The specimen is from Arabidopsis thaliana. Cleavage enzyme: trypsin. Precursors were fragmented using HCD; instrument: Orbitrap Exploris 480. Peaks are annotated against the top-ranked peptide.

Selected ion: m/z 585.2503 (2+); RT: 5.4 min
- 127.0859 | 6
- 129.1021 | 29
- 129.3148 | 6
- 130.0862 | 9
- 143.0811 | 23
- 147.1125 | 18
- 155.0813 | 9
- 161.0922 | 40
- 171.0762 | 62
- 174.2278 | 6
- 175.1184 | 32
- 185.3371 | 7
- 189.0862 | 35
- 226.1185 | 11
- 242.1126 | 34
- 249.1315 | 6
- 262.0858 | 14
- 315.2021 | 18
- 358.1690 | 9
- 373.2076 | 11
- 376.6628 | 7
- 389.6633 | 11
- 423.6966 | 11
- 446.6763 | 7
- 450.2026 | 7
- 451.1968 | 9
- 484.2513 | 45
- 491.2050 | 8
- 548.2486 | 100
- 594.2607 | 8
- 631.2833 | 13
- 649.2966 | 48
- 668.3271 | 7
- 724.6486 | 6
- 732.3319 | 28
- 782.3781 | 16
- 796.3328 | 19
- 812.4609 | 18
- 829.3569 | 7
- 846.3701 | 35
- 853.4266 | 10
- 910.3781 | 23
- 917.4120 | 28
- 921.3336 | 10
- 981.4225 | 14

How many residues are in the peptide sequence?
It contains 10 residues.

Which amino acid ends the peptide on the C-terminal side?
Arginine (R).

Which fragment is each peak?
161.09: a2, 171.08: b2-18, 175.12: y1, 189.09: b2, 242.11: b3-18, 262.09: internal NM(ox), 389.66: y6-18^2, 451.20: y3, 484.25: y4-64, 491.21: y8^2, 548.25: y4, 631.28: y5-18, 649.30: y5, 732.33: y6-64, 796.33: y6, 910.38: y7, 917.41: y8-64, 981.42: y8

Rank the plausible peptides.
STANM(ox)TPM(ox)ER
Certainty: 99%
Other possibilities: none found